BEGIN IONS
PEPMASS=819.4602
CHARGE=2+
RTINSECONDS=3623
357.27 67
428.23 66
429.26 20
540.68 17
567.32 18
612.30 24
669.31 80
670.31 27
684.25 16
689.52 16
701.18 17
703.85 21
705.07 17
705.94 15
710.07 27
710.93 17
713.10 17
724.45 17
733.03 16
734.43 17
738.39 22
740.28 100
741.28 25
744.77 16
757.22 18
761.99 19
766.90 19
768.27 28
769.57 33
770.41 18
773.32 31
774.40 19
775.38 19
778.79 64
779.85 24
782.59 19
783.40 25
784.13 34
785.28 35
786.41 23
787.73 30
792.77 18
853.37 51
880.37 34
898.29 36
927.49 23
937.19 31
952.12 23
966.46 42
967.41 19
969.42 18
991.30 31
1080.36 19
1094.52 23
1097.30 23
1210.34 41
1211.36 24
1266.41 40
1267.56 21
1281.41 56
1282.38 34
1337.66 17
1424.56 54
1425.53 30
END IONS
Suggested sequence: (cam)-GVSAGDQLIAGALAPIK (prob. 0.75)
Marked peaks: y3 at 357.27, y4 at 428.23, y6 at 612.30, y7 at 669.31, y8 at 740.28, y9 at 853.37, y10 at 966.46, y11 at 1094.52, y13 at 1266.41, y14 at 1337.66, y15 at 1424.56, b8 at 785.28, b9 at 898.29, b10 at 969.42, b12 at 1097.30, b13 at 1210.34, b14 at 1281.41, b8-NH3 at 768.27, b9-H2O at 880.37, b12-NH3 at 1080.36, y4 isotope at 429.26, y7 isotope at 670.31, y8 isotope at 741.28, y10 isotope at 967.41, b13 isotope at 1211.36, y13 isotope at 1267.56, b14 isotope at 1282.38, y15 isotope at 1425.53

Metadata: This sample is of Pseudomonas putida KT2440 origin. Pull-down eluates or isolated PHA granules run briefly on SDS-PAGE, two gel slices trypsin-digested; nanoLC on Acclaim PepMap C18 (110 min gradient), LTQ-Orbitrap Velos positive mode, top-15 CID. Recorded for this sample: strain: KT2440; material: soluble cell lysate, Ni-Sepharose eluate; treatment: His6-PhaF bait pull-down; medium: M63 nitrogen-limited minimal medium with 15 mM sodium octanoate; time: 24 hours; extract: Ni-Sepharose affinity elution. Enzyme: trypsin. The peptide ions were fragmented by CID; the mass spectrometer was LTQ Orbitrap Velos. MS2 resolution: low (0.5 m/z tolerance).